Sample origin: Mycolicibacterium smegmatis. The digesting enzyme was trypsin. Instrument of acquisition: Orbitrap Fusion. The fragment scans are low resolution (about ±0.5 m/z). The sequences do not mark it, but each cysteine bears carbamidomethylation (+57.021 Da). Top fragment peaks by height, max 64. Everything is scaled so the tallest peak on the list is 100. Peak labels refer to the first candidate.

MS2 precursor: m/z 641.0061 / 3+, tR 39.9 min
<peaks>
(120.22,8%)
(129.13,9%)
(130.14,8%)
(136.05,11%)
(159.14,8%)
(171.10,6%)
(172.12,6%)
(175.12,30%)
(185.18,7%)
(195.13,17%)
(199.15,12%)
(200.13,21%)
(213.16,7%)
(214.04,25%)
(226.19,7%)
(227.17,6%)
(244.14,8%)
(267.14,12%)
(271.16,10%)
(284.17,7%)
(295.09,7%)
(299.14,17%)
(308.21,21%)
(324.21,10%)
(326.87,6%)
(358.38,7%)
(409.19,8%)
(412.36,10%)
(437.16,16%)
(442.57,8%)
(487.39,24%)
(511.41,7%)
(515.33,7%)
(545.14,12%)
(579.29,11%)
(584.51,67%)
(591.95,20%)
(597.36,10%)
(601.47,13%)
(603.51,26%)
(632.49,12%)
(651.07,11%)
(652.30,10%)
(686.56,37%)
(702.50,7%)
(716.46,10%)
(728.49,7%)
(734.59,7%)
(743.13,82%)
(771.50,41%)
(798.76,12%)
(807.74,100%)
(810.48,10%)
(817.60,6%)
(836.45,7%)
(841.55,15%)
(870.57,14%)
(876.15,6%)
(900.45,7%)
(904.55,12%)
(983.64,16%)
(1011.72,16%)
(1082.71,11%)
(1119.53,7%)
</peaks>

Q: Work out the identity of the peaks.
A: 807.74 is y14++ | 743.13 is y13++ | 584.51 is y15+++ | 686.56 is y12++ | 175.12 is y1 | 603.51 is y16+++ or b6-H2O | 487.39 is y8++ | 308.21 is b3 | 437.16 is b4 | 601.47 is y10++ or b11-H2O++ | 904.55 is y16++ | 545.14 is y9++ | 651.07 is y11++ | 120.22 is immonium F | 409.19 is y7++ or a4 | 295.09 is y2-NH3 | 817.60 is y7 | 876.15 is y15++ | 171.10 is b2

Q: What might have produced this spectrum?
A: IGHEIAVIDRDATAFHR (0.99)

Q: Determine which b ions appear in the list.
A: b2, b3 and b4.